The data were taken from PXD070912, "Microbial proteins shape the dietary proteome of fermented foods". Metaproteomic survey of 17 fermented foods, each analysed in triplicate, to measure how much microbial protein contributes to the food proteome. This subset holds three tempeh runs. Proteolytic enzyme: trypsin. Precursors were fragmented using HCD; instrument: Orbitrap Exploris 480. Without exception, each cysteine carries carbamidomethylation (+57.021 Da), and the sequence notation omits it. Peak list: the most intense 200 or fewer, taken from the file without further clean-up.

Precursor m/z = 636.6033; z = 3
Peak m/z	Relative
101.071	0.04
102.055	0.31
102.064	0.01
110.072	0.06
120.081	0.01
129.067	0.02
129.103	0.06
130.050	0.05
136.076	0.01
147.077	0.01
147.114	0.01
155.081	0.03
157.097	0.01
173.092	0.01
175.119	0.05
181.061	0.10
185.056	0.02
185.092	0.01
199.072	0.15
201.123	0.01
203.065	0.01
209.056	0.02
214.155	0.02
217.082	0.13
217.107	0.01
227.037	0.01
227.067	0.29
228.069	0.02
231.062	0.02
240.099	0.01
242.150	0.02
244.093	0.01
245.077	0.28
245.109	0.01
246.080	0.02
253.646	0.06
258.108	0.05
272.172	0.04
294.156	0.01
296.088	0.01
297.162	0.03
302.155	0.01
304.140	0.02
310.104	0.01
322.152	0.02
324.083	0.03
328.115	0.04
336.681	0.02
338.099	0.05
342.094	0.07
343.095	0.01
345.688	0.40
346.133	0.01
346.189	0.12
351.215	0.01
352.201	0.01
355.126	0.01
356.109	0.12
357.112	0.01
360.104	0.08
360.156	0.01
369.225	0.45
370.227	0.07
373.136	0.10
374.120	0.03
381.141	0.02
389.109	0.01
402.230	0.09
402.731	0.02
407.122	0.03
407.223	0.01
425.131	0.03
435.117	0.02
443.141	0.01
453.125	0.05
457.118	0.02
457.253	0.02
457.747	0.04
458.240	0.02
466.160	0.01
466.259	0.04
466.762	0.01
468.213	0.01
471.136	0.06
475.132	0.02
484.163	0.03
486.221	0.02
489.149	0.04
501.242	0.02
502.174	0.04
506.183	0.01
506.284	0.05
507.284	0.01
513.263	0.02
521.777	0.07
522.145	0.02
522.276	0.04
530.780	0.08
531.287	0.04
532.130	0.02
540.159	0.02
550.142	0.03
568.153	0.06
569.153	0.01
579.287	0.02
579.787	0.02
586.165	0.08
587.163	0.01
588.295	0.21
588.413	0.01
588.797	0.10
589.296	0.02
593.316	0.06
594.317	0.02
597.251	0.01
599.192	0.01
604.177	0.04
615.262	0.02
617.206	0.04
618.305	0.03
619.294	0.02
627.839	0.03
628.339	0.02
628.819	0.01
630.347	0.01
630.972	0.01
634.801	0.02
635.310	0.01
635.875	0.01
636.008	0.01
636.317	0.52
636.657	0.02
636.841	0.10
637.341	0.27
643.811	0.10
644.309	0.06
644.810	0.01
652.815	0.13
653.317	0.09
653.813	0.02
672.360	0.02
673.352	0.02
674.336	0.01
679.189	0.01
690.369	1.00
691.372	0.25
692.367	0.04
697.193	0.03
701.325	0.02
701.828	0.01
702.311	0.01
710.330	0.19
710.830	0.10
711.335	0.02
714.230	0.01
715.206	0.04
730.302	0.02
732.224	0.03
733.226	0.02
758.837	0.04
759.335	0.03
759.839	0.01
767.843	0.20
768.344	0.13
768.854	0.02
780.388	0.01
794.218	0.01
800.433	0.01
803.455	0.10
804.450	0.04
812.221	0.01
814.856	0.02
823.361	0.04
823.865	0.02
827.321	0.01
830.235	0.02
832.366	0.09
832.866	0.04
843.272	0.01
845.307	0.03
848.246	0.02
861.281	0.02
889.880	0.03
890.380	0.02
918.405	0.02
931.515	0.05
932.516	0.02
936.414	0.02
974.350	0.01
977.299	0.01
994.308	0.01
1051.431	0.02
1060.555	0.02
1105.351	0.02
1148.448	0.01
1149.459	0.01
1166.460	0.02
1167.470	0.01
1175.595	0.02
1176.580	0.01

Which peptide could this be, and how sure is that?
* EDEDDEDEQIPSHPPR: 0.99

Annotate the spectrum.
[(690.369, "y6+"), (369.225, "y3+"), (345.688, "y6++"), (102.055, "a1+"), (227.067, "b2-H2O+"), (245.077, "b2+"), (691.372, "y6+ M+1"), (588.295, "y10++"), (767.843, "y13++"), (710.330, "y12++"), (217.082, "a2+"), (652.815, "y11++"), (768.344, "y13++ M+1"), (346.189, "y6++ M+1"), (356.109, "b3-H2O+"), (803.455, "y7+"), (710.830, "y12++ M+1"), (643.811, "y11-H2O++"), (373.136, "internal DEQ"), (588.797, "y10++ M+1"), (402.230, "y7++"), (832.366, "y14++"), (653.317, "y11++ M+1"), (530.780, "y9++"), (360.104, "internal DED"), (586.165, "b5-H2O+"), (521.777, "y9-H2O++"), (342.094, "internal DED-H2O"), (370.227, "y3+ M+1"), (471.136, "b4-H2O+"), (110.072, "imm H"), (644.309, "y11-H2O++ M+1"), (253.646, "y4++"), (593.316, "y5+"), (931.515, "y8+"), (175.119, "y1+"), (258.108, "internal EQ"), (506.284, "y4+"), (832.866, "y14++ M+1"), (466.259, "y8++"), (101.071, "imm Q"), (604.177, "b5+"), (489.149, "b4+"), (531.287, "y9++ M+1"), (272.172, "y2+"), (457.747, "y8-NH3++"), (715.206, "b6-H2O+"), (522.276, "y9-H2O++ M+1"), (758.837, "y13-H2O++"), (823.361, "y14-H2O++"), (759.335, "y13-H2O++ M+1"), (374.120, "b3+"), (297.162, "y5++"), (889.880, "y15++"), (823.865, "y14-H2O++ M+1"), (214.155, "internal QI-CO"), (711.335, "y12++ M+2"), (231.062, "internal DD"), (890.380, "y15++ M+1"), (475.132, "internal DEDD"), (589.296, "y10++ M+2"), (701.325, "y12-H2O++"), (457.253, "y8-H2O++"), (402.731, "y7++ M+1"), (848.246, "b7+"), (830.235, "b7-H2O+"), (242.150, "internal QI"), (228.069, "b2-H2O+ M+1"), (1060.555, "y9+"), (336.681, "y6-H2O++"), (486.221, "internal DEQI"), (1105.351, "b9+"), (579.787, "y10-NH3++"), (246.080, "b2+ M+1"), (304.140, "internal PSH-H2O"), (932.516, "y8+ M+1"), (653.813, "y11++ M+2"), (322.152, "internal PSH"), (579.287, "y10-H2O++"), (594.317, "y5+ M+1"), (672.360, "y6-H2O+"), (355.126, "internal DEQ-H2O"), (240.099, "internal EQ-H2O"), (644.810, "y11-H2O++ M+2"), (587.163, "b5-H2O+ M+1"), (357.112, "b3-H2O+ M+1"), (701.828, "y12-H2O++ M+1"), (466.762, "y8++ M+1"), (185.092, "internal PS"), (352.201, "y3-NH3+"), (343.095, "internal DED-H2O M+1"), (203.065, "internal DD-CO"), (759.839, "y13-H2O++ M+2"), (157.097, "internal PS-CO"), (351.215, "y3-H2O+"), (507.284, "y4+ M+1")]